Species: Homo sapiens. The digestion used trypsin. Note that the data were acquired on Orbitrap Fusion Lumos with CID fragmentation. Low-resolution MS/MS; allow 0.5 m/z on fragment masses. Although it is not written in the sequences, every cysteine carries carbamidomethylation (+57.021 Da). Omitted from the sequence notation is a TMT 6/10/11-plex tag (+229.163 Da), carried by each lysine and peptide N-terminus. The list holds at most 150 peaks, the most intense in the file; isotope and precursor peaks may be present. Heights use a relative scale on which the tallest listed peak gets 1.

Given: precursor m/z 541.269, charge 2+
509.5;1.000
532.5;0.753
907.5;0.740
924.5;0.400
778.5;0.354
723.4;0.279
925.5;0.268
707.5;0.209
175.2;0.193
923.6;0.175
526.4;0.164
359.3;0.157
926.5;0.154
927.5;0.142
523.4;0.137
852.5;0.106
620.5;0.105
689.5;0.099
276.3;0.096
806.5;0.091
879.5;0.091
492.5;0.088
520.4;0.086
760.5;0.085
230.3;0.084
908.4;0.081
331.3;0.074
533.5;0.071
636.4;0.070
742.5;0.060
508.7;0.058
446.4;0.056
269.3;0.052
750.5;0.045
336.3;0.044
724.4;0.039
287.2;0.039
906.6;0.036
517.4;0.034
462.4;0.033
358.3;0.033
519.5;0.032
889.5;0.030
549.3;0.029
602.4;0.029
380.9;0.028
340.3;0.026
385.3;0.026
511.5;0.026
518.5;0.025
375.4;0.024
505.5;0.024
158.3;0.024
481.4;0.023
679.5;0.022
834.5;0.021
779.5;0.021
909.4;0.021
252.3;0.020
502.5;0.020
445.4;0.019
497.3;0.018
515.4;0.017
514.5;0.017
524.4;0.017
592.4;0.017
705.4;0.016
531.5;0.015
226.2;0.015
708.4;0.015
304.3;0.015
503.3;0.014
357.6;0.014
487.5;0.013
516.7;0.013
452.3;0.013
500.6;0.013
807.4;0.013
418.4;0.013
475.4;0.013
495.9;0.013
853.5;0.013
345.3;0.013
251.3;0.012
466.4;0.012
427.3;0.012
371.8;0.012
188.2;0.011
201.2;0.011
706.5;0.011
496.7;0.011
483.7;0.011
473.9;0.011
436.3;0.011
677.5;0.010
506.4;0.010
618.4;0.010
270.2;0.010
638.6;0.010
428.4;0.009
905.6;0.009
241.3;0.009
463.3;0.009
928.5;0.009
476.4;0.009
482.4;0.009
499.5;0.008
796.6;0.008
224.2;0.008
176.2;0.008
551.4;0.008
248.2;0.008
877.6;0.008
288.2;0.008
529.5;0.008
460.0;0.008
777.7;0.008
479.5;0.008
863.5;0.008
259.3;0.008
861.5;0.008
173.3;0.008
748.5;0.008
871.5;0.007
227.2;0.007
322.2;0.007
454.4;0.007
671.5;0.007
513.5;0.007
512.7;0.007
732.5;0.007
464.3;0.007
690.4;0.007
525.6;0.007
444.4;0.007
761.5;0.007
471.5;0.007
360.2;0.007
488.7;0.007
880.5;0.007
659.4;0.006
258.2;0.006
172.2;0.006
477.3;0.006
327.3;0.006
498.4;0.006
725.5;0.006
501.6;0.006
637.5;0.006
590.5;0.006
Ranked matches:
- ESSSSAER (99%)
Modifications: only the fixed ones | Formula: C39[13C]4H73N12[15N]O19 | Share of listed intensity explained: 46% | Backbone bonds with an ion: 7 of 7 | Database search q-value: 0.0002 | Residues whose order the peaks leave open: none
Assignments: y1 +R = 175.2, y3 +AE = 375.4, y4 +S = 462.4, y5 +S = 549.3, y6 +S = 636.4, y7 +S = 723.4, b1 +E = 359.3, b2 +S = 446.4, b4 +SS = 620.5, b5 +S = 707.5, b6 +A = 778.5, b7 +E = 907.5, y1-NH3 = 158.3, y2-NH3 = 287.2, y3-NH3 = 358.3, b4-H2O = 602.4, b5-H2O = 689.5, b6-H2O = 760.5, b7-H2O = 889.5, a1 = 331.3, a3 = 505.5, a5 = 679.5, a6 = 750.5, a7 = 879.5, precursor-H2O 2+ = 532.5, b1 isotope = 360.2, y4 isotope = 463.3, y6 isotope = 637.5, b5-H2O isotope = 690.4, b5 isotope = 708.4, y7 isotope = 724.4, b6-H2O isotope = 761.5, b6 isotope = 779.5, b7 isotope = 908.4